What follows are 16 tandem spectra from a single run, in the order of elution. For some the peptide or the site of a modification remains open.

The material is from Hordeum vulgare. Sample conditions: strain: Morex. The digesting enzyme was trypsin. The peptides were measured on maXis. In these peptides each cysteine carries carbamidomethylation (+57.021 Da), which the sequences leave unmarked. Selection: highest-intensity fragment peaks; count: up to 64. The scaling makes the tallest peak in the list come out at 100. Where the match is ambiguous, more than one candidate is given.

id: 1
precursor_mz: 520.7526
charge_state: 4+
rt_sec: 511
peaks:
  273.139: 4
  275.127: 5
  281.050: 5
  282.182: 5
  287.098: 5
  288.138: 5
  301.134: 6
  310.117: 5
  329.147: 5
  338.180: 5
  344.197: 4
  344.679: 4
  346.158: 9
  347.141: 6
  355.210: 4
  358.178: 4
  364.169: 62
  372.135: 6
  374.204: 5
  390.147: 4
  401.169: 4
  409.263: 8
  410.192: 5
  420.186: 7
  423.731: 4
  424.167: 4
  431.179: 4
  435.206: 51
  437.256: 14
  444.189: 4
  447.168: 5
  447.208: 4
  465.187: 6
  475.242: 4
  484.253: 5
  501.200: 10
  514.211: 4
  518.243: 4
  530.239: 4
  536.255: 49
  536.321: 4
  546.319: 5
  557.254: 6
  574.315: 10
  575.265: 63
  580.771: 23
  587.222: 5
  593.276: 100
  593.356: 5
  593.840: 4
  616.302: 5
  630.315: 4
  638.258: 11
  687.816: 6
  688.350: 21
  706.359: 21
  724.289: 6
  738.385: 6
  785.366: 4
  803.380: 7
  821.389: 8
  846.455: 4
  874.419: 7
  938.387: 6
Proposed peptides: {"VTVHHYHGN[Deamidated]NVDLGTACGK": "45%", "VTVHHYHGNN[Deamidated]VDLGTACGK": "25%"}
These differ only in where the modification sits.
Interpreted peaks (top candidate): 273.139 internal HY-CO, 275.127 internal HH, 282.182 b3-H2O+, 288.138 y6-H2O++, 301.134 internal HY, 310.117 internal HGN[Deamidated], 329.147 internal N[Deamidated]NV, 344.679 y7-H2O++, 346.158 y3-H2O+, 347.141 y3-NH3+, 364.169 y3+, 390.147 internal GTAC, 409.263 a4+, 435.206 y4+, 437.256 b4+, 475.242 internal TVHH, 518.243 y5-H2O+, 536.255 y5+, 546.319 a5+, 574.315 b5+, 575.265 y11++, 580.771 b10++, 593.276 y6+, 687.816 b12++, 688.350 y7-H2O+, 706.359 y7+, 803.380 y8-H2O+, 821.389 y8+

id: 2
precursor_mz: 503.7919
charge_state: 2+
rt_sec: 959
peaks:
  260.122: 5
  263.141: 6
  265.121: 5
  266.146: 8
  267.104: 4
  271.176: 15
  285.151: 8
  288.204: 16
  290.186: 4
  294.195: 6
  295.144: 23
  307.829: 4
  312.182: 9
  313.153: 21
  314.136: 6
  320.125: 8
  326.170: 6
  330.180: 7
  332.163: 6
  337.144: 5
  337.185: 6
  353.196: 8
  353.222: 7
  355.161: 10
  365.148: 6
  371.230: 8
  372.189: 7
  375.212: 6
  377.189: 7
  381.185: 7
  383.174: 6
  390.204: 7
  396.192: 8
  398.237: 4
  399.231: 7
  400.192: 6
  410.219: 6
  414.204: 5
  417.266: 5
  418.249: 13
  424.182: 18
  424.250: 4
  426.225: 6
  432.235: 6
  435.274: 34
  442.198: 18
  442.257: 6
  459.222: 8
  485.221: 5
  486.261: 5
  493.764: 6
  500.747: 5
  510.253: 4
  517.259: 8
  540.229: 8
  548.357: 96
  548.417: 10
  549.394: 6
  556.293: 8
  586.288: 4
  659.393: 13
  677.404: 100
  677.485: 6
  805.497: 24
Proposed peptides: {"SNKEIFLR": "99%"}
Calculated mass: 1005.5607 Da | Peptide ends: one end was not made by the enzyme
Interpreted peaks: 271.176 y2-NH3+, 288.204 y2+, 313.153 b3-NH3+, 330.180 b3+, 353.222 internal KEI-H2O, 371.230 internal KEI, 372.189 internal NKE, 390.204 internal EIF, 417.266 y3-H2O+, 418.249 y3-NH3+, 435.274 y3+, 442.198 b4-NH3+, 459.222 b4+, 548.357 y4+, 659.393 y5-H2O+, 677.404 y5+, 805.497 y6+

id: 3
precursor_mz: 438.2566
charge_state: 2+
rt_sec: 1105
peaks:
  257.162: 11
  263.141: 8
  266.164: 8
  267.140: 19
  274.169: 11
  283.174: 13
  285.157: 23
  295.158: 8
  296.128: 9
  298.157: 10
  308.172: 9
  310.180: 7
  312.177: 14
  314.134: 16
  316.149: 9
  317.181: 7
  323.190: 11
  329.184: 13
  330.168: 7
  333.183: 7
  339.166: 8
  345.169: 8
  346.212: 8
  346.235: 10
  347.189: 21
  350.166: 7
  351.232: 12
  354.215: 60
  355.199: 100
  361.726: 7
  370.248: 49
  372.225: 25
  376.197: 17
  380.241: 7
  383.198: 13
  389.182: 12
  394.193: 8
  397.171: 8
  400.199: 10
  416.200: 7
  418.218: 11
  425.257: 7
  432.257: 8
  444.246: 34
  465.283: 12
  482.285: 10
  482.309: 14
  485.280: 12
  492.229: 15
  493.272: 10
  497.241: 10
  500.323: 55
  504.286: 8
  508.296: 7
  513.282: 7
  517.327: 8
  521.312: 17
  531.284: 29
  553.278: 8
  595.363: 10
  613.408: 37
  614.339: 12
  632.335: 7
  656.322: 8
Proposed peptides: {"[Formyl]-SFLKQPK": "85%"}
Calculated mass: 874.4913 Da
Interpreted peaks: 354.215 y3-H2O+, 355.199 y3-NH3+, 370.248 internal LKQ, 372.225 y3+, 482.309 y4-H2O+, 500.323 y4+, 504.286 b4+, 613.408 y5+, 614.339 b5-H2O+

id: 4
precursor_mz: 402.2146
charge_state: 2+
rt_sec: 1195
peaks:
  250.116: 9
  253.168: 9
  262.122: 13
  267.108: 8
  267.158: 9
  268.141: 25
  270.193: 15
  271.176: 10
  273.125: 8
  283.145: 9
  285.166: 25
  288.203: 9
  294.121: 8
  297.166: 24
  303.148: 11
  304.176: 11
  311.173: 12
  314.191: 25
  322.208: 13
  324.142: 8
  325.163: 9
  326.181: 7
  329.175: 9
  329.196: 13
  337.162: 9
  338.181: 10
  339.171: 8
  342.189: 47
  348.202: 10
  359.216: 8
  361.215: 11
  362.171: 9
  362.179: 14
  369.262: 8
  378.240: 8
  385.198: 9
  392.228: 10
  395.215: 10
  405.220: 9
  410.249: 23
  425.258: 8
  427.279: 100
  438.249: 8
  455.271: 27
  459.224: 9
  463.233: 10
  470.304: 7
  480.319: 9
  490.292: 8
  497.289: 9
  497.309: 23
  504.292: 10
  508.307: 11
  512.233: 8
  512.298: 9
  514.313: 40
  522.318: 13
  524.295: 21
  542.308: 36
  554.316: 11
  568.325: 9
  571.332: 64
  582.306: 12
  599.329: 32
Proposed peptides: {"RQGISGW": "90%"}
Calculated mass: 802.4086 Da | Peptide ends: one end was not made by the enzyme
Interpreted peaks: 262.122 y2+, 267.158 b2-H2O+, 268.141 b2-NH3+, 285.166 b2+, 314.191 a3+, 325.163 b3-NH3+, 342.189 b3+, 427.279 a4+, 438.249 b4-NH3+, 455.271 b4+, 514.313 a5+, 524.295 b5-H2O+, 542.308 b5+, 571.332 a6+, 582.306 b6-NH3+, 599.329 b6+

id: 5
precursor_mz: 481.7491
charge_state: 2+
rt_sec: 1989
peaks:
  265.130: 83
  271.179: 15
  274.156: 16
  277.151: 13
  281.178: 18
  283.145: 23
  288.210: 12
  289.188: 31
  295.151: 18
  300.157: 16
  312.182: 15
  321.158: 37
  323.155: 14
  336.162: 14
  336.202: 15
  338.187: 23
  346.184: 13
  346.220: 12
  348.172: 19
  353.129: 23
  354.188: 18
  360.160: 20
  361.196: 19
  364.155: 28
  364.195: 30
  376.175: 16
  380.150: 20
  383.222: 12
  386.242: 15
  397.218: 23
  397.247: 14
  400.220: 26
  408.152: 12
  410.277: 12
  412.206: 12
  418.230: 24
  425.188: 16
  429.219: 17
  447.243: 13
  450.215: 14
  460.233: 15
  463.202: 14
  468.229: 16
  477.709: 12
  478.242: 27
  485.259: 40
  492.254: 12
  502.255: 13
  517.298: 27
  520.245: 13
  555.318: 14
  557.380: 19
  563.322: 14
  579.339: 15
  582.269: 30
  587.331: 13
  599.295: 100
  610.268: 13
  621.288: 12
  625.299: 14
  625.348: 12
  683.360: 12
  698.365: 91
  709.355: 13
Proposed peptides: {"[Formyl]-VHVNFYR": "85%"}
Calculated mass: 961.4770 Da
Interpreted peaks: 265.130 b2+, 321.158 y2-NH3+, 336.202 a3+, 338.187 y2+, 346.184 b3-H2O+, 364.195 b3+, 460.233 b4-H2O+, 468.229 y3-NH3+, 478.242 b4+, 485.259 y3+, 582.269 y4-NH3+, 599.295 y4+, 625.299 b5+, 698.365 y5+

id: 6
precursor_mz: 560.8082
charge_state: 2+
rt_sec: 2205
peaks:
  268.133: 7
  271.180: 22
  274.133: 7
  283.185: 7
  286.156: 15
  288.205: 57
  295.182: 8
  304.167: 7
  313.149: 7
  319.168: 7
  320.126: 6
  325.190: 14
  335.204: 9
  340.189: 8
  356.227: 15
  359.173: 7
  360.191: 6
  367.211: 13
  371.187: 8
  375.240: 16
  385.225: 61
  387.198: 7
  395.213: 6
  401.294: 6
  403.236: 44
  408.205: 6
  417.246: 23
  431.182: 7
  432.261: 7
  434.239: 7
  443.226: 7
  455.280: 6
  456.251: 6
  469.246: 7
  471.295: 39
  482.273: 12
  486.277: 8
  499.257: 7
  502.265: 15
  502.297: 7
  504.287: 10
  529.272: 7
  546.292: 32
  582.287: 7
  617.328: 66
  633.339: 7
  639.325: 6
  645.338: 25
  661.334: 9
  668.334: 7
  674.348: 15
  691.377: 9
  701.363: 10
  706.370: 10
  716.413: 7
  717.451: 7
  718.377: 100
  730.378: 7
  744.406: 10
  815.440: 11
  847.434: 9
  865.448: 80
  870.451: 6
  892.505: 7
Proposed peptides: {"[Formyl]-VKFTAEELR": "90%"}
Calculated mass: 1119.5924 Da
Interpreted peaks: 271.180 y2-NH3+, 288.205 y2+, 375.240 a3+, 385.225 b3-H2O+, 403.236 b3+, 408.205 b7-H2O++, 417.246 y3+, 431.182 internal TAEE, 486.277 b4-H2O+, 504.287 b4+, 546.292 y4+, 617.328 y5+, 718.377 y6+, 847.434 y7-H2O+, 865.448 y7+

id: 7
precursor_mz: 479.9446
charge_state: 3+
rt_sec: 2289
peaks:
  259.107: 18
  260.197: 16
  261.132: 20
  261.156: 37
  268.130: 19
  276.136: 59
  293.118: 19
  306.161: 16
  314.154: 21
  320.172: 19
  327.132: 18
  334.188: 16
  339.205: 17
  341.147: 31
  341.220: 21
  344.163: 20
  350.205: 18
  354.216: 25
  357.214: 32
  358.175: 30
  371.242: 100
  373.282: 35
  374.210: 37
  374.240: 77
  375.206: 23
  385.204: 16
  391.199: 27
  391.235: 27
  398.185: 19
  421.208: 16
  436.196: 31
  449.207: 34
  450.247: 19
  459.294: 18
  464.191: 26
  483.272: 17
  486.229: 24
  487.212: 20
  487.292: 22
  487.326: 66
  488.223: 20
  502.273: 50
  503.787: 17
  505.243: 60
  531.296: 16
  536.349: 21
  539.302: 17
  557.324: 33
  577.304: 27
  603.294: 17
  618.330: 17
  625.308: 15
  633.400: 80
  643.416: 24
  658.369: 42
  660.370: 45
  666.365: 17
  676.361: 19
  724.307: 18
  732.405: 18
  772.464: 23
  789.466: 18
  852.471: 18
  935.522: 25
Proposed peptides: {"FQVKYEGVILNK": "99%"}
Calculated mass: 1436.8028 Da | Peptide ends: one end was not made by the enzyme
Interpreted peaks: 259.107 b2-NH3+, 261.156 y2+, 276.136 b2+, 341.220 internal ILN, 357.214 y3-NH3+, 358.175 b3-NH3+, 374.240 y3+, 375.206 b3+, 391.235 internal VKY, 421.208 internal KYE, 449.207 internal YEGV, 487.326 y4+, 643.416 y6+, 666.365 b5+, 772.464 y7+, 935.522 y8+

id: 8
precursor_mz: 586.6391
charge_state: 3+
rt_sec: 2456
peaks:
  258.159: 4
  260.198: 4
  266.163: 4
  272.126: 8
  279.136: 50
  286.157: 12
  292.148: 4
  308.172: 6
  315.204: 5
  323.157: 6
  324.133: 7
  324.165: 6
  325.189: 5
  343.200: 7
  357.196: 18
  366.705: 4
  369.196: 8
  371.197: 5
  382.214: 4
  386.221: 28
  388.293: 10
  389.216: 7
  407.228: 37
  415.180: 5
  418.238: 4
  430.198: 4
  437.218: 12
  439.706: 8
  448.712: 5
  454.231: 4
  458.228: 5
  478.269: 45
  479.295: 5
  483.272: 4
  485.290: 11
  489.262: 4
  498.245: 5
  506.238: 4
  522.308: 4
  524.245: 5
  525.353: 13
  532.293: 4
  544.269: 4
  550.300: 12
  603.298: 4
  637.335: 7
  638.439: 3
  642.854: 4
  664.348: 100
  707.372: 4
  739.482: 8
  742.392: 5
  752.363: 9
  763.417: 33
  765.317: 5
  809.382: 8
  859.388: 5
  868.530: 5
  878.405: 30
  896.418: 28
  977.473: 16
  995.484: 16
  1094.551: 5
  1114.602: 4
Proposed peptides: {"IGHELSDGSVVWAKPY": "99%"}
Calculated mass: 1756.8784 Da | Peptide ends: one end was not made by the enzyme
Interpreted peaks: 258.159 internal VW-CO, 279.136 y2+, 286.157 internal VW, 308.172 b3+, 324.133 internal GHE, 324.165 y5-NH3++, 343.200 internal GSVV, 357.196 internal VWA, 382.214 y6++, 386.221 internal WAK, 407.228 y3+, 437.218 b4+, 439.706 b9-H2O++, 448.712 b9++, 478.269 y4+, 483.272 internal WAKP, 485.290 internal VWAK, 498.245 b10++, 522.308 a5+, 532.293 b5-H2O+, 550.300 b5+, 637.335 b6+, 664.348 y5+, 752.363 b7+, 763.417 y6+, 809.382 b8+, 878.405 b9-H2O+, 896.418 b9+, 977.473 b10-H2O+, 995.484 b10+, 1094.551 b11+

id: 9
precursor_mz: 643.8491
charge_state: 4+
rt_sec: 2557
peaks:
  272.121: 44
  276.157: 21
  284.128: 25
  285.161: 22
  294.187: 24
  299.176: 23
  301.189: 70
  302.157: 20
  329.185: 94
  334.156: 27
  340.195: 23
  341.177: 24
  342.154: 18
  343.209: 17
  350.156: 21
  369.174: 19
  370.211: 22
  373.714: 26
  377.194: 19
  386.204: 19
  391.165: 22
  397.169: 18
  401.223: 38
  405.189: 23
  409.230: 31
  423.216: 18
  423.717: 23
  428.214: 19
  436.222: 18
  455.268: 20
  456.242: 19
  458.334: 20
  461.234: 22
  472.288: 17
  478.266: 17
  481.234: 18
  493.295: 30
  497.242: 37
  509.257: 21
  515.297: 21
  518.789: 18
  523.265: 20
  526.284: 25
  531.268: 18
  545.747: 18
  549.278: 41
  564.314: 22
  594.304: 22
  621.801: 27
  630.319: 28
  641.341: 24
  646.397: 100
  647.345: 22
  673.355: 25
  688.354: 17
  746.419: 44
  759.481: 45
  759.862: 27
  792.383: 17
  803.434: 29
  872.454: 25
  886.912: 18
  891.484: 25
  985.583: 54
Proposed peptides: {"SGAIGQIDHAHISKGDPEIGMLVVK": "90%"}
Calculated mass: 2571.3479 Da | Peptide ends: one end was not made by the enzyme
Interpreted peaks: 301.189 a4+, 329.185 b4+, 370.211 internal AIGQ, 386.204 b5+, 401.223 internal GMLV, 458.334 y4+, 493.295 y9++, 497.242 b6-NH3+, 646.397 y6+, 759.481 y7+, 803.434 y15-NH3++, 985.583 y9+

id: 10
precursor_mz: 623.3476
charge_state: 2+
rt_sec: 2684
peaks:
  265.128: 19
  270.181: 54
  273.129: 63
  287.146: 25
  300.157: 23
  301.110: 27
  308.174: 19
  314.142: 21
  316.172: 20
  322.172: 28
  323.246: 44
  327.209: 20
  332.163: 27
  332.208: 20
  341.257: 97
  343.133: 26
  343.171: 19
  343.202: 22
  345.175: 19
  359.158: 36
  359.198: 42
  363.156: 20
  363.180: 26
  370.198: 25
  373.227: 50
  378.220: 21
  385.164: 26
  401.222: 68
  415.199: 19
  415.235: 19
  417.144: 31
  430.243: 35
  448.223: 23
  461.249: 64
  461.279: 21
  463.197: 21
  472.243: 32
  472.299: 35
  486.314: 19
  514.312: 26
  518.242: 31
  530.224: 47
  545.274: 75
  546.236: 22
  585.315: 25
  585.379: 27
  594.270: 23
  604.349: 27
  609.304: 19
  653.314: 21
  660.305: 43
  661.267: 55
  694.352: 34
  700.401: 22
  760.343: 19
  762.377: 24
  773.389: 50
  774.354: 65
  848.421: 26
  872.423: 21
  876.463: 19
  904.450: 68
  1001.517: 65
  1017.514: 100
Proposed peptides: {"VKIMLDWDPK with an M+1 precursor": "99%"}
Calculated mass: 1243.6635 Da
Interpreted peaks: 323.246 b3-H2O+, 341.257 b3+, 359.198 y3+, 373.227 internal KIM, 415.199 internal LDW, 417.144 internal DWD, 472.299 b4+, 486.314 internal KIML, 530.224 internal LDWD, 545.274 y4+, 585.379 b5+, 660.305 y5+, 700.401 b6+, 773.389 y6+, 1001.517 b8+, 1017.514 y8+

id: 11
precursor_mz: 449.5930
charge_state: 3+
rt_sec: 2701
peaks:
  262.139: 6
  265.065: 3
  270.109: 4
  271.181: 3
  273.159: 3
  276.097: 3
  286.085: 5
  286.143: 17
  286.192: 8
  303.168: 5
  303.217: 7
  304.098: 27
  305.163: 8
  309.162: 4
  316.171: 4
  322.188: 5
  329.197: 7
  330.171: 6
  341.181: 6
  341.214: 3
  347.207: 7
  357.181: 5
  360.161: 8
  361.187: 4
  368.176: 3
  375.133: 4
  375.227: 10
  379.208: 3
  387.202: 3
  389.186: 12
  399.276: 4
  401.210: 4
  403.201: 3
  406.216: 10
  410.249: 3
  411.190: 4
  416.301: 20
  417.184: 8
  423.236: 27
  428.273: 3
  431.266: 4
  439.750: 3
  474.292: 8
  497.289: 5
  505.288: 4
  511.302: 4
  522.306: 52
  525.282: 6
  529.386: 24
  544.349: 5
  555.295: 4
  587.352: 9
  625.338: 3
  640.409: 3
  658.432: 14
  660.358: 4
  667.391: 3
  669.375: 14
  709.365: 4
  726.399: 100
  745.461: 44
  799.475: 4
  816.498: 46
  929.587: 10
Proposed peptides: {"LGDMLASEILKR with an M+1 precursor": "99%"}
Calculated mass: 1344.7435 Da
Interpreted peaks: 286.143 b3+, 286.192 y2-NH3+, 303.217 y2+, 304.098 internal GDM, 316.171 internal MLA, 330.171 internal SEI, 360.161 internal DML, 389.186 a4+, 399.276 y3-NH3+, 401.210 internal LASE, 416.301 y3+, 417.184 b4+, 522.306 y9-NH3++, 529.386 y4+, 658.432 y5+, 745.461 y6+, 799.475 y7-NH3+, 816.498 y7+, 929.587 y8+

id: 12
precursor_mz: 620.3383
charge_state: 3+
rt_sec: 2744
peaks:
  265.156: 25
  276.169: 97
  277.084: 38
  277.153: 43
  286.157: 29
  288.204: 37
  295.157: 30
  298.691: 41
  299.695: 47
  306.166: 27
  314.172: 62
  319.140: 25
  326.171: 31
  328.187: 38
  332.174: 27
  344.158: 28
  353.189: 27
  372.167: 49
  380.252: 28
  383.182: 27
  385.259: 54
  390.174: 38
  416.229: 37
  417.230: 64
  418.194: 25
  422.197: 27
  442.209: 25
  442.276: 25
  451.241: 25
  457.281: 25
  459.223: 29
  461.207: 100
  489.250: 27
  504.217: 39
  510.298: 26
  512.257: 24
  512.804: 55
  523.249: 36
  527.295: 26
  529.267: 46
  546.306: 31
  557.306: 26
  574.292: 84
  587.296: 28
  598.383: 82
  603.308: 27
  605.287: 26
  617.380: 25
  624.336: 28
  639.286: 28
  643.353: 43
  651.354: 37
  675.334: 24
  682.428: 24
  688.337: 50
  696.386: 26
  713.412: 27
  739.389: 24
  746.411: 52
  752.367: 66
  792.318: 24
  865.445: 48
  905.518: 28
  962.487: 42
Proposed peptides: {"ALEM[Oxidation]LNFTPIN[Deamidated]GRPIR": "99%"}
Calculated mass: 1857.9771 Da
Interpreted peaks: 288.204 y2+, 299.695 y5++, 314.172 b3+, 326.171 internal PIN[Deamidated], 385.259 y3+, 390.174 internal LEM[Oxidation], 461.207 b4+, 504.217 internal EM[Oxidation]LN, 510.298 b5-CH4SO+, 512.804 y9++, 574.292 b5+, 598.383 y5+, 624.336 b6-CH4SO+, 643.353 y11++, 688.337 b6+, 696.386 y6-NH3+, 713.412 y6+

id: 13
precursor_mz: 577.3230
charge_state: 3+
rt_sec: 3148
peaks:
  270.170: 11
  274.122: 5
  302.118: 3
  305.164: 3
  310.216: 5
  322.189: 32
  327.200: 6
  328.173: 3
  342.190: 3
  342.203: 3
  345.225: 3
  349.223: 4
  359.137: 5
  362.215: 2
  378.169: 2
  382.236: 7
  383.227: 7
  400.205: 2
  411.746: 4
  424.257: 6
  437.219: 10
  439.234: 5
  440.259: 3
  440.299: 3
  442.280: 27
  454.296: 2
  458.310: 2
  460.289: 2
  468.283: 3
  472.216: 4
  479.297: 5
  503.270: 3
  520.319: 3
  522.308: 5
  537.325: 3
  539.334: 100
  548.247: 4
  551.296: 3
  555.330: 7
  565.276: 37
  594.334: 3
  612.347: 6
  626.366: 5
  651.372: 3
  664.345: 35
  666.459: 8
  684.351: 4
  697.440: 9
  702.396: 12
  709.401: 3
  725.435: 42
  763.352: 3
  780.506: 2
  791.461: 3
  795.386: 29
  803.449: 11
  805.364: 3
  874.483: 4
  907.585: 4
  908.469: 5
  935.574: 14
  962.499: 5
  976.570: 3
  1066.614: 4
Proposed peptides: {"VALRN[Deamidated]GLPLMVQDFR": "98%"}
Calculated mass: 1728.9345 Da
Interpreted peaks: 305.164 y2-NH3+, 322.189 y2+, 411.746 b8++, 437.219 y3+, 440.299 b4+, 468.283 b9++, 503.270 y8++, 537.325 b5-H2O+, 548.247 y4-NH3+, 551.296 y9-NH3++, 555.330 b5+, 565.276 y4+, 594.334 b6-H2O+, 612.347 b6+, 664.345 y5+, 697.440 a7+, 725.435 b7+, 795.386 y6+, 908.469 y7+, 935.574 b9+, 1066.614 b10+

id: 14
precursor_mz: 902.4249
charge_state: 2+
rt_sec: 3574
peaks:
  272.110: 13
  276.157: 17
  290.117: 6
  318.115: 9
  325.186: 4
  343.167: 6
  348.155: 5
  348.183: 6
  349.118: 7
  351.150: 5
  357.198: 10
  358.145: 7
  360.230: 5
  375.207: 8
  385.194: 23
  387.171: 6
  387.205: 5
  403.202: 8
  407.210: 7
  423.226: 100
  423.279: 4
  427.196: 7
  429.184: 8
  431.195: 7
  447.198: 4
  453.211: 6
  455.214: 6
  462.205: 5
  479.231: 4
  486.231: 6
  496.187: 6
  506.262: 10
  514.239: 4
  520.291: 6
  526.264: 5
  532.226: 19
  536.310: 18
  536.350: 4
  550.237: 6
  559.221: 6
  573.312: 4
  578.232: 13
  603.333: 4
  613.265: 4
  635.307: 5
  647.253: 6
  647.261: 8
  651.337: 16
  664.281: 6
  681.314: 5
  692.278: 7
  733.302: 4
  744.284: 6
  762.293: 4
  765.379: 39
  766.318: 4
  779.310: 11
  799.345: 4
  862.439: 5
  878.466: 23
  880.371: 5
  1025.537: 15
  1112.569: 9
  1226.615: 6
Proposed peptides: {"[Formyl]-AMSIM[Oxidation]NSFINDIFEK": "75%", "[Formyl]-AM[Oxidation]SIMNSFINDIFEK": "5%"}
These differ only in where the modification sits.
Interpreted peaks (top candidate): 276.157 y2+, 290.117 a3+, 318.115 b3+, 349.118 internal M[Oxidation]NS, 375.207 internal FIN, 403.202 a4+, 423.226 y3+, 431.195 b4+, 462.205 internal SIM[Oxidation]N, 496.187 internal M[Oxidation]NSF, 514.239 b5-CH4SO+, 536.310 y4+, 550.237 a5+, 578.232 b5+, 651.337 y5+, 664.281 a6+, 692.278 b6+, 765.379 y6+, 779.310 b7+, 878.466 y7+, 1025.537 y8+, 1112.569 y9+, 1226.615 y10+

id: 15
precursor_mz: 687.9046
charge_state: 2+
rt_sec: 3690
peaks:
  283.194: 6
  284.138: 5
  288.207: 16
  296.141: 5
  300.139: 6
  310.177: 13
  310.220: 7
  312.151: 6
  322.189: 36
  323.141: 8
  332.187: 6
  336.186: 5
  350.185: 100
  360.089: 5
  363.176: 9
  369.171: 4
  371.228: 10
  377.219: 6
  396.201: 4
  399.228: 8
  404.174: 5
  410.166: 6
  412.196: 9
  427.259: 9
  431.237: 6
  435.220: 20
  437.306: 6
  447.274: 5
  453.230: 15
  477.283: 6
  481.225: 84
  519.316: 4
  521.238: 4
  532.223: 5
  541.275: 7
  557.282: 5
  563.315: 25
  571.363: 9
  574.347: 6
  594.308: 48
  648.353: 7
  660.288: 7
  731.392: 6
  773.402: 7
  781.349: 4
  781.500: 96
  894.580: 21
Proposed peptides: {"[Formyl]-IAHMLPLPSVLR": "35%"}
Interpreted peaks: 288.207 y2+, 322.189 a3+, 350.185 b3+, 453.230 a4+, 481.225 b4+, 571.363 y5+, 594.308 b5+, 781.500 y7+, 894.580 y8+

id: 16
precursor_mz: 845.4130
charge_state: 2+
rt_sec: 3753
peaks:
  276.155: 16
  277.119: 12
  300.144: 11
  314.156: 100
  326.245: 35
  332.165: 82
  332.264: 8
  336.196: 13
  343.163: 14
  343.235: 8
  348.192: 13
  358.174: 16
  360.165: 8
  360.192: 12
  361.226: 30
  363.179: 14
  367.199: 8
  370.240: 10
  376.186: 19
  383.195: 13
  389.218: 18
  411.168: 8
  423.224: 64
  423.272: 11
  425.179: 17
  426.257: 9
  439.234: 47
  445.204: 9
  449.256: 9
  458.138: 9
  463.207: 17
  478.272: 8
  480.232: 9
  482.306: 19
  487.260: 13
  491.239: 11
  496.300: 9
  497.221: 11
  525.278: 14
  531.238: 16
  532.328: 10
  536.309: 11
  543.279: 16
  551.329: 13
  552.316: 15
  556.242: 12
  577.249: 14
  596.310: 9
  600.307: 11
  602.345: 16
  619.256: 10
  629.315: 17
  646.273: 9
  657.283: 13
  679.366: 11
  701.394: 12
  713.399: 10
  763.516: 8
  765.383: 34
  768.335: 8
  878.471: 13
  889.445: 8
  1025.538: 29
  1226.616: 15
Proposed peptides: {"MSIMNSFINDIFEK with an M+1 precursor": "99%"}
Calculated mass: 1687.7950 Da
Interpreted peaks: 276.155 y2+, 314.156 b3-H2O+, 332.165 b3+, 343.163 internal IND, 348.192 internal SFI, 376.186 internal DIF, 423.224 y3+, 463.207 b4+, 536.309 y4+, 577.249 b5+, 646.273 b6-H2O+, 765.383 y6+, 878.471 y7+, 1025.538 y8+, 1226.616 y10+